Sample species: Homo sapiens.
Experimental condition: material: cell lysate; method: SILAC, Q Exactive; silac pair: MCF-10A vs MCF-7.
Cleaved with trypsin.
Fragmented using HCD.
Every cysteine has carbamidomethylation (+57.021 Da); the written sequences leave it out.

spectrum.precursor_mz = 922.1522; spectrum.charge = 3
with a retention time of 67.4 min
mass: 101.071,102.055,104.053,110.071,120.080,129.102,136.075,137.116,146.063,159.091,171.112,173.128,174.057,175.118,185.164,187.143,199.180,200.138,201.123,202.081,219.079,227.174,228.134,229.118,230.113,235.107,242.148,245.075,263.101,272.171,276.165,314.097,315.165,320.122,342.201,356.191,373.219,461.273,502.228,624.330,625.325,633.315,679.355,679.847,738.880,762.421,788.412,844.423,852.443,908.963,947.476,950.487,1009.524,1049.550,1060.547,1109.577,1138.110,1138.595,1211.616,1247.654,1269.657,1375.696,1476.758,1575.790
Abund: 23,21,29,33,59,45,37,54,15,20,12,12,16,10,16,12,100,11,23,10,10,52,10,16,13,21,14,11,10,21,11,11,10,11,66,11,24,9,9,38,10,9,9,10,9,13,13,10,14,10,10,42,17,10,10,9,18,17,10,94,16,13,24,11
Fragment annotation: [(175.118, "y1"), (272.171, "y2"), (373.219, "y3"), (762.421, "y6"), (950.487, "y8"), (1049.550, "y9"), (1247.654, "y11"), (624.330, "y11^2"), (1375.696, "y12"), (1476.758, "y13"), (738.880, "y13^2"), (788.412, "y14^2"), (852.443, "y15^2"), (1009.524, "y18^2"), (1109.577, "y20^2"), (1138.110, "y21^2"), (1211.616, "y22^2"), (227.174, "b2"), (342.201, "b3"), (633.315, "b6"), (947.476, "b9"), (1060.547, "b10"), (356.191, "y3-NH3"), (679.355, "y12-H2O^2"), (679.847, "y12-NH3^2"), (199.180, "a2"), (173.128, "SL-CO internal"), (200.138, "NL-CO internal"), (201.123, "SL internal"), (202.081, "SN internal"), (228.134, "NL internal"), (229.118, "LD internal"), (230.113, "TQ internal"), (235.107, "DF-CO internal"), (242.148, "LQ internal"), (263.101, "DF internal"), (315.165, "LSN internal"), (320.122, "DFG internal"), (101.071, "immonium Q"), (104.053, "immonium M"), (120.080, "immonium F")]
Candidate sequences:
1. LLDFGSLSNLQVTQPTVGMNFKTPR with an M+1 precursor [probable]
Calculated mass: 2762.4425 Da
Bond coverage: 18 of 24
Protein match: Small ribosomal subunit protein eS17 (RPS17, P08708)
Species: Homo sapiens